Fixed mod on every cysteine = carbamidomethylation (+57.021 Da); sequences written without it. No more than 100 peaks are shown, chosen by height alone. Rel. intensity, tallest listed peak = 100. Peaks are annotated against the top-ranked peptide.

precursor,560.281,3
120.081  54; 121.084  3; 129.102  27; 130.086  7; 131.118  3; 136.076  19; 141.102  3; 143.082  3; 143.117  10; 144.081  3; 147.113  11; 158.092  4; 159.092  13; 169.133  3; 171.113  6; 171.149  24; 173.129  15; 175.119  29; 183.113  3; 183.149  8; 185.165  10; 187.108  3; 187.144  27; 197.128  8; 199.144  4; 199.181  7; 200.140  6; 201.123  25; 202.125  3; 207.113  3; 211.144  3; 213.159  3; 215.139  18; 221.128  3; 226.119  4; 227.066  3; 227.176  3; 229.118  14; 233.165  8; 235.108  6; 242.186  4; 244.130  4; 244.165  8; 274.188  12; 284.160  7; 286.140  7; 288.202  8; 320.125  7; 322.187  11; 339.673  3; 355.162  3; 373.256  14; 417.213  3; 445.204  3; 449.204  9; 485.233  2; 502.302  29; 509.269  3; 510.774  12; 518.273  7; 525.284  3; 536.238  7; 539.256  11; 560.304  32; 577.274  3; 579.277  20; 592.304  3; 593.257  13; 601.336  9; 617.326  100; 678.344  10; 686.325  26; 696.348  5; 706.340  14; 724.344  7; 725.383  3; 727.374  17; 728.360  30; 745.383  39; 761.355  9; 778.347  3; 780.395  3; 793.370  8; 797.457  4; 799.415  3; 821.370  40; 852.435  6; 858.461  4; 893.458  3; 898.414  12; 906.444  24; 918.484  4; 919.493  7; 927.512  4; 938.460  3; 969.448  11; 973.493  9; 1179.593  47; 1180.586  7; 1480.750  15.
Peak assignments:
* 617.33 = y5
* 821.37 = b7
* 745.38 = y6
* 728.36 = y6-NH3
* 502.30 = y4
* 175.12 = y1
* 136.08 = immonium Y
* 727.37 = y6-H2O
* 706.34 = b6
* 373.26 = y3
* 593.26 = b5
* 274.19 = y2
* 678.34 = a6
* 449.20 = int. YGID
* 973.49 = y8
* 793.37 = a7
* 536.24 = b4
* 286.14 = int. GID
* 226.12 = b2-H2O
* 858.46 = y7
* 244.13 = b2
* 158.09 = y1-NH3
* 355.16 = b3-H2O
Putative peptide: DKEYGIDLQDEVVR
How sure: 0.99
Theoretical neutral mass: 1677.8210 Da
Intensity explained: 37%
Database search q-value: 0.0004
Protein: NAD(P) transhydrogenase, mitochondrial (SMACR_03203, A0A8S9A1A7)
Organism: Sordaria macrospora

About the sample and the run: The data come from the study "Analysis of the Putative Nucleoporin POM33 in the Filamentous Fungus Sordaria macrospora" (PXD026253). The sample material stems from Sordaria macrospora. The study asks which proteins interact with the putative nucleoporin POM33 in Sordaria macrospora, and whether it anchors the STRIPAK complex. TagRFP-T pulldowns from a POM33-TagRFP-T complemented deletion strain were compared with a free TagRFP-T control strain, with three biological replicates in two independent experiments, followed by label-free quantification. Sample details: material: mycelium; medium: biomalt maize medium (BMM), liquid; time: 3 days growth; extract: anti-TagRFP-T pulldown, in-gel tryptic digest. Proteins were subjected to digestion with trypsin. The instrument used was Q Exactive HF. Where isotope peaks gave a fragment's charge, it was converted to its singly charged m/z.